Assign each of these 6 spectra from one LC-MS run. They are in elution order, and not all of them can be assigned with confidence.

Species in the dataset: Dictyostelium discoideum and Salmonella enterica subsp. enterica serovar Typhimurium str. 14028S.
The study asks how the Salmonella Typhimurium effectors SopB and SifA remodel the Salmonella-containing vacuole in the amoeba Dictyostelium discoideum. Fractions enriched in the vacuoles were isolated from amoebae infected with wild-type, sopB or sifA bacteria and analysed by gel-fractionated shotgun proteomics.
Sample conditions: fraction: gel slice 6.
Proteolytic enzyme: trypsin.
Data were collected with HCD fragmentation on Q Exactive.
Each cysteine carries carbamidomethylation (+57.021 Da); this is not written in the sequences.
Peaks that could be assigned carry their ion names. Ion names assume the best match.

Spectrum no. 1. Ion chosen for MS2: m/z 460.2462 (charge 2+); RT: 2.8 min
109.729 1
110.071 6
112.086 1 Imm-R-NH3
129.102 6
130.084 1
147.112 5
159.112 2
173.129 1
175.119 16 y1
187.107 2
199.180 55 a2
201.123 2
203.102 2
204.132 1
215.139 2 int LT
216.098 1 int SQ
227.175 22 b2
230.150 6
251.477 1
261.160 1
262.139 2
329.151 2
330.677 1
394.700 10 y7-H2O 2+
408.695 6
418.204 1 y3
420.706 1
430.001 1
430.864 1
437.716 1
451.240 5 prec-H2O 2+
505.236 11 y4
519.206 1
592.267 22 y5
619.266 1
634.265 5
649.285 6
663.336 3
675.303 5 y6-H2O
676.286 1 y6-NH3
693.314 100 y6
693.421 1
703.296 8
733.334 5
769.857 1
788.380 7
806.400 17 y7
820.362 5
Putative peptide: ILTSSQDR
Certainty: confident
Monoisotopic mass: 918.4771 Da | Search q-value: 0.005 | Residues the ladder does not order: Q6-D7

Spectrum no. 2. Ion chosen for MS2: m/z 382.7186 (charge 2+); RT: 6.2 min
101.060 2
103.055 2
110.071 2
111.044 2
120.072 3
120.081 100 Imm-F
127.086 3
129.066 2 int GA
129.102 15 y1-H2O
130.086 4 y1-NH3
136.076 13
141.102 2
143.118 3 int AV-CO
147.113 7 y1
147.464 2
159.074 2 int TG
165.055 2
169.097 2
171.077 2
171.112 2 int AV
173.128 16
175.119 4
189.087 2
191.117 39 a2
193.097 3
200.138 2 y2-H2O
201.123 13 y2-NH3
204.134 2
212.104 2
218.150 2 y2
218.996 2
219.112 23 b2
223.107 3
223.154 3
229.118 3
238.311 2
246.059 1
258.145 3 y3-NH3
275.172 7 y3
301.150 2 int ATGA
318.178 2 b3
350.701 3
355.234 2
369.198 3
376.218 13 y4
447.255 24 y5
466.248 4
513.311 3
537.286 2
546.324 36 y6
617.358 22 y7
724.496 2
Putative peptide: FAVATGAK
Certainty: confident
Monoisotopic mass: 763.4228 Da | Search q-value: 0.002 | Residues the ladder does not order: none

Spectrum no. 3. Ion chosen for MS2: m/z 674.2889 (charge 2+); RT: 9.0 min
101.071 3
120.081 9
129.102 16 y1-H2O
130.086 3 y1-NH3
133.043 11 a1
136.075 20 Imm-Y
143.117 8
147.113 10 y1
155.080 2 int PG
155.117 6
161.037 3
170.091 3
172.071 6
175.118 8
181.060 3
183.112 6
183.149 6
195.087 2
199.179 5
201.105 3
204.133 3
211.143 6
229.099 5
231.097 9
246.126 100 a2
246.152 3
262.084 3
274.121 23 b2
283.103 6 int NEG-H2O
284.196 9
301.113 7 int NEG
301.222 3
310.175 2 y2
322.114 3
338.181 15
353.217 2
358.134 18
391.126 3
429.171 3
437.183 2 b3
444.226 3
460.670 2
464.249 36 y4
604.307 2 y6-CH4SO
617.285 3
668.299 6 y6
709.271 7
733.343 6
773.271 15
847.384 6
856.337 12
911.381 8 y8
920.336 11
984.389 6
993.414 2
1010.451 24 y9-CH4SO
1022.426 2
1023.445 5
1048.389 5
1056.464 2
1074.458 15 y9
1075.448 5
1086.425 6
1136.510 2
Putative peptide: CIYNEGM(+15.99)PGYK
Certainty: likely

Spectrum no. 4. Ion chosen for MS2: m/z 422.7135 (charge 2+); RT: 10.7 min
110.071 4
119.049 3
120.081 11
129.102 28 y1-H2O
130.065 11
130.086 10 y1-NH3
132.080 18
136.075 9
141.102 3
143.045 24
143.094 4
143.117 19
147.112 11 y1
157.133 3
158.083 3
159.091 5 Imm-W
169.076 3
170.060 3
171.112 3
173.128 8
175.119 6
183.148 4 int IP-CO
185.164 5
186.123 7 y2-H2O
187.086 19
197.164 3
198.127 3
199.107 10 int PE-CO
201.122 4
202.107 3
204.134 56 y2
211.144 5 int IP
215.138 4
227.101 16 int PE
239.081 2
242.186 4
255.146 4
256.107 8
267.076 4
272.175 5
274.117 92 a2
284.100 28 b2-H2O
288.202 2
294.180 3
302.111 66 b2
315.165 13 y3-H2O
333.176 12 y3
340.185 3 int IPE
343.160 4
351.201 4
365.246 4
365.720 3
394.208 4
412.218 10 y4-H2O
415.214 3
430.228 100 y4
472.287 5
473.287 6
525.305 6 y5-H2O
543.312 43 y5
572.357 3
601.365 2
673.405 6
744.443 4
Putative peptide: DWIPEGK
Certainty: probable
Monoisotopic mass: 843.4127 Da | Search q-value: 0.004 | Residues the ladder does not order: D1-W2

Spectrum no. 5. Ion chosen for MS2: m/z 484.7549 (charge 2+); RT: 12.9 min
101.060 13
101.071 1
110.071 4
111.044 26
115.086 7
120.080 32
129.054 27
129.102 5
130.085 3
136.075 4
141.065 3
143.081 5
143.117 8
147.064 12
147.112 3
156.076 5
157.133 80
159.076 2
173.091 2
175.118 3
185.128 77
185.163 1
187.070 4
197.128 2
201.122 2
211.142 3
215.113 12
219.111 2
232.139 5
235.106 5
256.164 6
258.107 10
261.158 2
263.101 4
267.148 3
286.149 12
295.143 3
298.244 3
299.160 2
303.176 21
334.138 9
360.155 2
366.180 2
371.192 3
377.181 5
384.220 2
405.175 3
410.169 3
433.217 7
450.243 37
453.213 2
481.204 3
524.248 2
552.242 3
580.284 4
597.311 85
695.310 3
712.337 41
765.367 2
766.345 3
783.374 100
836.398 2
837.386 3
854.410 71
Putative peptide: unidentified

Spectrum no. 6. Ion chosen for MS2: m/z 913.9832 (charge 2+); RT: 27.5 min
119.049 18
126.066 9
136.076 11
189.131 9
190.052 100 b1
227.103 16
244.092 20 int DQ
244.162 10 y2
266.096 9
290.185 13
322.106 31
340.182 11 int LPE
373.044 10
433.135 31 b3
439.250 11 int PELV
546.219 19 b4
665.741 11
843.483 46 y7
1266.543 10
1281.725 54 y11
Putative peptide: (+42.01)-M(+15.99)DQLPELVPFLLEPK
Certainty: likely